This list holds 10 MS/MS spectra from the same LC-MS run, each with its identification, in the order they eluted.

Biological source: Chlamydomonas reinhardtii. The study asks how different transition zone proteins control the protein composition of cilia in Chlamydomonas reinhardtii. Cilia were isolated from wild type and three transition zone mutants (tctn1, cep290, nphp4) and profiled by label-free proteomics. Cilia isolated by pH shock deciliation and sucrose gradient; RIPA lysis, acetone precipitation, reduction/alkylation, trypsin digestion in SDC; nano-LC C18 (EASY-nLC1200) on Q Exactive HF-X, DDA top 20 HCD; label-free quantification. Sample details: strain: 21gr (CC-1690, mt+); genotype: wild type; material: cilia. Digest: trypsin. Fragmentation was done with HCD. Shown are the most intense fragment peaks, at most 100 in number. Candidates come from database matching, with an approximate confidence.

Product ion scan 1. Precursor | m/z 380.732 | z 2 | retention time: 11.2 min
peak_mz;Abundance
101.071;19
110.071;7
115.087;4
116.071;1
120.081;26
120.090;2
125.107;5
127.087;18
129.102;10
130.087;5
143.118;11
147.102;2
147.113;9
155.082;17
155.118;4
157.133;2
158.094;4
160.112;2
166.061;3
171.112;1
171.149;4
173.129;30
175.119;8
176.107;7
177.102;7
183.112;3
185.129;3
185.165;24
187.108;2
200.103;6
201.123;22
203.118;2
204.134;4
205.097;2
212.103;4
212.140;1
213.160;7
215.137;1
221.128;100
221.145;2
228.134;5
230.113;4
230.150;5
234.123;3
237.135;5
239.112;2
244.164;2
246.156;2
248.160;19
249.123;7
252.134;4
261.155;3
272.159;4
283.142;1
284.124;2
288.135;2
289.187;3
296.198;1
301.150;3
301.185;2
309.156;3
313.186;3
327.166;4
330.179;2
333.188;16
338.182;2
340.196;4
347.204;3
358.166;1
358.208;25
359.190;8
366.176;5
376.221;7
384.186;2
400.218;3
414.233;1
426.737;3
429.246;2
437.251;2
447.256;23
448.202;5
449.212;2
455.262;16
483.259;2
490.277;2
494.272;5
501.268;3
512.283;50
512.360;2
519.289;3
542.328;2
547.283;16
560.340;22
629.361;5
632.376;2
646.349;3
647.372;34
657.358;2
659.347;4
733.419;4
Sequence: LSLAQTK
Est. probability: 99%
Ions assigned:
101.071: immonium Q
129.102: y1-H2O
130.087: y1-NH3
147.113: y1
173.129: a2
183.112: b2-H2O
201.123: b2
230.150: y2-H2O
248.160: y2
272.159: y5-NH3^2
283.142: int. AQT-H2O
296.198: b3-H2O
301.150: int. AQT
313.186: int. LAQ
358.208: y3-H2O
359.190: y3-NH3
376.221: y3
400.218: int. SLAQ
414.233: int. LAQT
429.246: y4-H2O
447.256: y4
542.328: y5-H2O
560.340: y5
629.361: y6-H2O
647.372: y6
Further peaks fit a co-eluting peptide: TFGPPGGK (2+, m/z 380.70): y2 204.134, b2 249.123, y3 261.155, y5 455.262, y6 512.283, y7 659.347

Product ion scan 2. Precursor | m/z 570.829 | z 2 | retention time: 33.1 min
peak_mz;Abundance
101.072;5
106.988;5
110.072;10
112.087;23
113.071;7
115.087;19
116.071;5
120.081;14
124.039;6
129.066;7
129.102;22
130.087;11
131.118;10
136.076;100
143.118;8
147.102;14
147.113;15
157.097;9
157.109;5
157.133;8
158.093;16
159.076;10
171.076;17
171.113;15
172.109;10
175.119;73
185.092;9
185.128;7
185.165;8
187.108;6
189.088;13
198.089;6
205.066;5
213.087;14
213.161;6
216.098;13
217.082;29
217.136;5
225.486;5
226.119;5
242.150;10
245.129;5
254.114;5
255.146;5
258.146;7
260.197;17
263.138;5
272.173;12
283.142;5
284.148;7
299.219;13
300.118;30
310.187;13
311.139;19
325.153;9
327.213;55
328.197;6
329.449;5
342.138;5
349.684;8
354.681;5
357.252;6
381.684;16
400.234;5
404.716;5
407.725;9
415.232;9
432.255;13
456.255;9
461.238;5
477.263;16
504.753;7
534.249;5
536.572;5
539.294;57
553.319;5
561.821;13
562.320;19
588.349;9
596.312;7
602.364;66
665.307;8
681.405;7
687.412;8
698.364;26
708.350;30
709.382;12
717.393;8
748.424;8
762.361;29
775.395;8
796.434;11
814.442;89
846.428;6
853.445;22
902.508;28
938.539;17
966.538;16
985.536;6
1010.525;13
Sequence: LGRPDGISGLR
Est. probability: 99%
Ions assigned:
112.087: immonium R-NH3
143.118: a2
157.109: y1-H2O
158.093: y1-NH3
171.113: b2
175.119: y1
258.146: int. GIS
299.219: a3
310.187: b3-NH3
327.213: b3
328.197: y3-NH3
407.725: y8^2
415.232: y4-NH3
432.255: y4
477.263: y9-NH3^2
539.294: b5
561.821: prec-H2O^2
562.320: prec-NH3^2
596.312: b6
602.364: y6
717.393: y7
796.434: b8
814.442: y8
853.445: b9
938.539: a10
966.538: b10

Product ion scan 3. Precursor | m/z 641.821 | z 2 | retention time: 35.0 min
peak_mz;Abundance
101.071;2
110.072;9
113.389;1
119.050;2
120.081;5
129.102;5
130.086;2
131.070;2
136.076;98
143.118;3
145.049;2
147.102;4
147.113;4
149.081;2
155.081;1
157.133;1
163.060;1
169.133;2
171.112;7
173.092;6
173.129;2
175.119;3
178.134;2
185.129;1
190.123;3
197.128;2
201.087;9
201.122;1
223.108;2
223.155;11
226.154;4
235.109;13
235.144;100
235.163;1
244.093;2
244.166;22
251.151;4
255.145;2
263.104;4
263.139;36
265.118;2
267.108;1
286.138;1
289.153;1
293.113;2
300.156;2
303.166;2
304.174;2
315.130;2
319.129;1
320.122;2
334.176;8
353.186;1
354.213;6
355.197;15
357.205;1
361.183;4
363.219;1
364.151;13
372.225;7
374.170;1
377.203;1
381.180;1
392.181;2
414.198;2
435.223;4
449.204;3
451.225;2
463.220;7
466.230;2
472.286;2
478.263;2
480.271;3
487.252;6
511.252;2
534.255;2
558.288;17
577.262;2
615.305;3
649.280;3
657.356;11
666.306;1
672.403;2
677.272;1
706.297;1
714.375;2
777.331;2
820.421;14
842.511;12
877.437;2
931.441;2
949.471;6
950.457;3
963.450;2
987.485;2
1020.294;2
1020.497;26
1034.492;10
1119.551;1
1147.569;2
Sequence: YVAEYVADQPK
Est. probability: 99%
Ions assigned:
101.071: immonium Q
129.102: y1-H2O
130.086: y1-NH3
136.076: immonium Y
143.118: int. VA-CO
147.113: y1
171.112: int. VA
173.092: int. AE-CO
201.087: int. AE
226.154: y2-H2O
235.144: a2
244.093: int. DQ
244.166: y2
263.139: b2
265.118: int. EY-CO
286.138: int. VAD
293.113: int. EY
300.156: int. VAE
315.130: int. ADQ
334.176: b3
354.213: y3-H2O
355.197: y3-NH3
364.151: int. AEY
372.225: y3
374.170: int. EYV-H2O
392.181: int. EYV
414.198: int. VADQ
435.223: a4
449.204: int. YVAD
463.220: b4
466.230: y8-H2O^2
487.252: y4
558.288: y5
657.356: y6
820.421: y7
949.471: y8
1020.497: y9

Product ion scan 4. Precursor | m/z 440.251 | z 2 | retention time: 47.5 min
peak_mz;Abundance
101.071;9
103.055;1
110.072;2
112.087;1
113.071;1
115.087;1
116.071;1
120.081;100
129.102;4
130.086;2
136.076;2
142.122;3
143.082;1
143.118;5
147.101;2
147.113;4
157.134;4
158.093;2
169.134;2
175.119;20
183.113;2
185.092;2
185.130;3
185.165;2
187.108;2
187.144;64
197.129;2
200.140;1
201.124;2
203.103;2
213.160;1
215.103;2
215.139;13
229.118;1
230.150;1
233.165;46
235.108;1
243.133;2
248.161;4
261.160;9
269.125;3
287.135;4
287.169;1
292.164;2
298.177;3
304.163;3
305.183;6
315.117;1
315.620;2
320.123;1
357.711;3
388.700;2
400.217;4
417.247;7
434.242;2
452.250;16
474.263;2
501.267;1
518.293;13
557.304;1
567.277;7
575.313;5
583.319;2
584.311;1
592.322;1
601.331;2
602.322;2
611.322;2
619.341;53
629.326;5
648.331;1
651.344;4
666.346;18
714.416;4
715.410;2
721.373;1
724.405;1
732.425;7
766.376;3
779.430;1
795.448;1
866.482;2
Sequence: FLTTLER
Est. probability: 99%
Ions assigned:
112.087: immonium R-NH3
120.081: immonium F
158.093: y1-NH3
175.119: y1
185.092: int. TT-H2O
187.144: int. LT-CO
197.129: int. LT-H2O
203.103: int. TT
215.139: int. LT
233.165: a2
243.133: int. LE
261.160: b2
287.135: y2-NH3
304.163: y2
357.711: y6-H2O^2
400.217: y3-NH3
417.247: y3
501.267: y4-NH3
518.293: y4
601.331: y5-H2O
619.341: y5
714.416: y6-H2O
732.425: y6

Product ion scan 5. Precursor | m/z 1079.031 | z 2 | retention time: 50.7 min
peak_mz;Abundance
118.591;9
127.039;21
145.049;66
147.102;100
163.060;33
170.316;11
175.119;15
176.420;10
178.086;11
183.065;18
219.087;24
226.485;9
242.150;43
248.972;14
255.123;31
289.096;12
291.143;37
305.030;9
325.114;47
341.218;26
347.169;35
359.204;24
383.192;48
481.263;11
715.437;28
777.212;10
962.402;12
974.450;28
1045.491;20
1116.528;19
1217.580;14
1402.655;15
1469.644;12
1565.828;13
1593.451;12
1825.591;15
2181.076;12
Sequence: AVAVVEDANATAAGGGGATSQPSR
Est. probability: 90%
Ions assigned:
175.119: y1
242.150: b3
341.218: b4
359.204: y3
974.450: y11
1045.491: y12
1116.528: y13
1217.580: y14
1402.655: y16

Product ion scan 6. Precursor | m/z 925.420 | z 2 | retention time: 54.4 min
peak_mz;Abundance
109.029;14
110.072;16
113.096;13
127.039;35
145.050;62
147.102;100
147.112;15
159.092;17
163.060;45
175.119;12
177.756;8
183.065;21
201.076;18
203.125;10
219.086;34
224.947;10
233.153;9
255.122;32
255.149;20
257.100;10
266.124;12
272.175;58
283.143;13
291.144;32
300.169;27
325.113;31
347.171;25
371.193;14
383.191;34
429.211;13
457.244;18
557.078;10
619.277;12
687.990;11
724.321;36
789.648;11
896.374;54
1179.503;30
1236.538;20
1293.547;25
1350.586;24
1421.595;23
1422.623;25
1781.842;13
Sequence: WLEAGGGPSVGDGSSSGSSR
Est. probability: 90%
Ions assigned:
159.092: immonium W
175.119: y1
272.175: a2
300.169: b2
371.193: int. LEAG
429.211: b3
724.321: y8
896.374: y10
1179.503: y13
1236.538: y14
1293.547: y15
1350.586: y16

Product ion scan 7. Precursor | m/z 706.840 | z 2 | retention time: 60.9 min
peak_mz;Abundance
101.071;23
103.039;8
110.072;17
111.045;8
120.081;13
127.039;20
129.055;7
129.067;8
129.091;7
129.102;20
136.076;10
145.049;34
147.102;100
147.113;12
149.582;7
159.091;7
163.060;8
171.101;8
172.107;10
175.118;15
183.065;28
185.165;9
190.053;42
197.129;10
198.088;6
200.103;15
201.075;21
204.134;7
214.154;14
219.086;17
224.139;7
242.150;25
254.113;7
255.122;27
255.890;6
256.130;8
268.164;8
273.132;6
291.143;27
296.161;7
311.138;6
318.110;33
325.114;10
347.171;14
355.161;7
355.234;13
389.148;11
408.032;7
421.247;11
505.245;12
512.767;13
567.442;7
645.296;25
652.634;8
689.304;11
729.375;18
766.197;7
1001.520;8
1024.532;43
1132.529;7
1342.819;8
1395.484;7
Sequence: [+42.0106]-M[+15.9949]QAPPTPQELDK
Est. probability: 90%
Ions assigned:
101.071: immonium Q
129.102: y1-H2O
147.113: y1
190.053: b1
254.113: b2-CH4SO
318.110: b2
389.148: b3
512.767: y9^2
729.375: y6
1024.532: y9

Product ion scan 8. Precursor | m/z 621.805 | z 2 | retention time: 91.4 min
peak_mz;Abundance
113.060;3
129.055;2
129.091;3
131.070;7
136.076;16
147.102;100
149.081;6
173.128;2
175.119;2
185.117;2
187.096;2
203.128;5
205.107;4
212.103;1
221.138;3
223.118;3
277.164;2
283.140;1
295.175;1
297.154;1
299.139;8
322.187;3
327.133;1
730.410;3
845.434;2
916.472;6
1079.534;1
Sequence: YYADAEELLR
Est. probability: 99%
Ions assigned:
136.076: immonium Y
175.119: y1
299.139: a2
327.133: b2
730.410: y6
845.434: y7
916.472: y8
1079.534: y9

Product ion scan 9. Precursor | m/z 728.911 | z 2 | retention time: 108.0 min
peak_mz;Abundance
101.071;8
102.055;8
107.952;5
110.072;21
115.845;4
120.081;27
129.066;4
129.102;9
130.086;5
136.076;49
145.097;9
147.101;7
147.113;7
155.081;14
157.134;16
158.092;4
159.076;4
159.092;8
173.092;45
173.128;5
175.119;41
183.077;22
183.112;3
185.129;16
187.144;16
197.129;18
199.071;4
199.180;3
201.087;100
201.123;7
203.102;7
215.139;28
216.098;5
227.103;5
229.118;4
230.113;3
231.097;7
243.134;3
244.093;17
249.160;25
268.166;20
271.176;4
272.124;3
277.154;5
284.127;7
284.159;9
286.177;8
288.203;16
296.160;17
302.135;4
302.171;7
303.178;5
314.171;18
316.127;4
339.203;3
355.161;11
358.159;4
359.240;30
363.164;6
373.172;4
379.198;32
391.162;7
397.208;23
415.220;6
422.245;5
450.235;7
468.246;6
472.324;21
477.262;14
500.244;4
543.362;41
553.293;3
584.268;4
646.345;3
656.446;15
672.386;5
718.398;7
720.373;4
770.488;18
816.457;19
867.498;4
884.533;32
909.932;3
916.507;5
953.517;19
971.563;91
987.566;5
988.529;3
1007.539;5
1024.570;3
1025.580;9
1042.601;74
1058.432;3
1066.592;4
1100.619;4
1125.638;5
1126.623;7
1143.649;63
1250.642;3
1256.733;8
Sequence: EALTASNNLALALR
Est. probability: 99%
Ions assigned:
102.055: a1
157.134: int. AL-CO
158.092: y1-NH3
159.076: int. AS
173.092: a2
175.119: y1
183.077: b2-H2O
185.129: int. AL
187.144: int. LT-CO
197.129: int. LT-H2O
201.087: b2
215.139: int. LT
271.176: y2-NH3
286.177: a3
288.203: y2
296.160: b3-H2O
314.171: b3
316.127: int. SNN
359.240: y3
397.208: b4-H2O
415.220: b4
468.246: b5-H2O
472.324: y4
543.362: y5
656.446: y6
770.488: y7
867.498: y8-NH3
884.533: y8
971.563: y9
1025.580: y10-NH3
1042.601: y10
1125.638: y11-H2O
1126.623: y11-NH3
1143.649: y11
1256.733: y12

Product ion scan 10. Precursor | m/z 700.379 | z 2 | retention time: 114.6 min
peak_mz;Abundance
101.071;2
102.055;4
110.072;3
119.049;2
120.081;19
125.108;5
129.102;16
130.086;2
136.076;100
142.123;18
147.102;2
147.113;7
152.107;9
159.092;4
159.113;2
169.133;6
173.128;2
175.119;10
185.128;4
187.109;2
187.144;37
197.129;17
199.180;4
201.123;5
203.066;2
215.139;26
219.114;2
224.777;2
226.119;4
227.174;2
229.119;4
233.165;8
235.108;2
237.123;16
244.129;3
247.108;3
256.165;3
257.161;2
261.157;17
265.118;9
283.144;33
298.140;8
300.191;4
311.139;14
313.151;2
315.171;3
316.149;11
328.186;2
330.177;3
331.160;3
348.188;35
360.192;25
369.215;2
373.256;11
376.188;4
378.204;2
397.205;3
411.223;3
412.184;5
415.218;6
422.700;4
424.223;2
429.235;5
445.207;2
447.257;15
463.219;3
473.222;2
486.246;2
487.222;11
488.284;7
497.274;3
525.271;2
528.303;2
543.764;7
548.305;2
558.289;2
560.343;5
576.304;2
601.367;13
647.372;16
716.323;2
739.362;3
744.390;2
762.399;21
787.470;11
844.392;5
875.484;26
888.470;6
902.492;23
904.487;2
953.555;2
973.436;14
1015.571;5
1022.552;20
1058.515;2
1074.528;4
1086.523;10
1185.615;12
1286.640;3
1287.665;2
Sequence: LTYFLDSLVSNK
Est. probability: 99%
Ions assigned:
120.081: immonium F
129.102: y1-H2O
130.086: y1-NH3
136.076: immonium Y
147.113: y1
159.113: int. VS-CO
173.128: int. SL-CO
187.109: int. VS
187.144: a2
197.129: b2-H2O
201.123: int. SL
203.066: int. DS
215.139: b2
229.119: int. LD
237.123: int. TY-CO
244.129: y2-NH3
247.108: int. TY-H2O
261.157: y2
265.118: int. TY
283.144: int. YF-CO
298.140: int. LDS-H2O
300.191: int. SLV
311.139: int. YF
316.149: int. LDS
330.177: y3-H2O
331.160: y3-NH3
348.188: y3
360.192: b3-H2O
376.188: int. FLD
378.204: b3
412.184: int. TYF
415.218: int. DSLV
424.223: int. YFL
429.235: int. LDSL
447.257: y4
463.219: int. FLDS
497.274: a4
525.271: b4
560.343: y5
647.372: y6
744.390: y7-H2O
762.399: y7
875.484: y8
1022.552: y9
1185.615: y10